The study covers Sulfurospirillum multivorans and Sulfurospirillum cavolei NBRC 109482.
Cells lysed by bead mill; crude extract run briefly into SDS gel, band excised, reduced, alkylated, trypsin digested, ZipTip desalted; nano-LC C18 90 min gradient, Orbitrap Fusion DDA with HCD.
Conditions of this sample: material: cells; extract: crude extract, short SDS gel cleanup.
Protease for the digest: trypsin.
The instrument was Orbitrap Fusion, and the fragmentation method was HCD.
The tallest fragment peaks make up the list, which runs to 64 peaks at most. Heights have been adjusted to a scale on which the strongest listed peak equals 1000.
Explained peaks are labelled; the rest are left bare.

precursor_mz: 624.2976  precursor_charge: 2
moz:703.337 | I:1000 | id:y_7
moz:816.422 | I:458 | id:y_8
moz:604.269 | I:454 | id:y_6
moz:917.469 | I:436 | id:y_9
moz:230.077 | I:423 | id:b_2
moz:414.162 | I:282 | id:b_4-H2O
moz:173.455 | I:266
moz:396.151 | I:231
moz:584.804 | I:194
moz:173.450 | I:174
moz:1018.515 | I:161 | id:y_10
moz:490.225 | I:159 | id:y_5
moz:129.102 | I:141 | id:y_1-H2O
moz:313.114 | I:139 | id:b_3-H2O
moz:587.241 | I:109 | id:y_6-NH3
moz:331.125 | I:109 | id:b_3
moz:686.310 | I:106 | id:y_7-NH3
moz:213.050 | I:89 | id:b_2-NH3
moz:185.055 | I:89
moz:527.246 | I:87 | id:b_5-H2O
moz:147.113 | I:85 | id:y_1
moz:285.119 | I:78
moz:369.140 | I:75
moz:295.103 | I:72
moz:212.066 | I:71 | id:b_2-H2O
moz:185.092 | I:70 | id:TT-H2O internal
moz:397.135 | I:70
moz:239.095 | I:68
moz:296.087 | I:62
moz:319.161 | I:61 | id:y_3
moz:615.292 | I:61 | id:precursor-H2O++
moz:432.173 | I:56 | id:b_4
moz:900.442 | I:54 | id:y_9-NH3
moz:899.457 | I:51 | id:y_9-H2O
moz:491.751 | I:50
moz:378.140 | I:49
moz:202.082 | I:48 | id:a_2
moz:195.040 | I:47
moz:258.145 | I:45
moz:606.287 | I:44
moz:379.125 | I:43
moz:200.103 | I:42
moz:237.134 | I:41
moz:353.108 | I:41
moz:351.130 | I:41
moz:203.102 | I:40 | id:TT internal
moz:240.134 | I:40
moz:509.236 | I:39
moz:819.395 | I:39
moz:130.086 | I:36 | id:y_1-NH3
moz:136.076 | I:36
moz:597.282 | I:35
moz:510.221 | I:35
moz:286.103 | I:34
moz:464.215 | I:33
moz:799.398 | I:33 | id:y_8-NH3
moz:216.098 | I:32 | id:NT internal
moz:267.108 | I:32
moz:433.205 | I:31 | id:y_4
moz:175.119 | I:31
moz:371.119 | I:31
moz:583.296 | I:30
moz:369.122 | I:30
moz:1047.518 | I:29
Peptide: DNTTIVNGNGDK (confident)
Modified residues: none | Molecular formula: C49H82N16O22 | Calculated monoisotopic mass: 1246.5790 Da | Explained intensity: 68% | Bond coverage: 9 of 11 | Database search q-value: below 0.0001 | Taxon: Sulfurospirillum multivorans | Observed mass: 1246.581 Da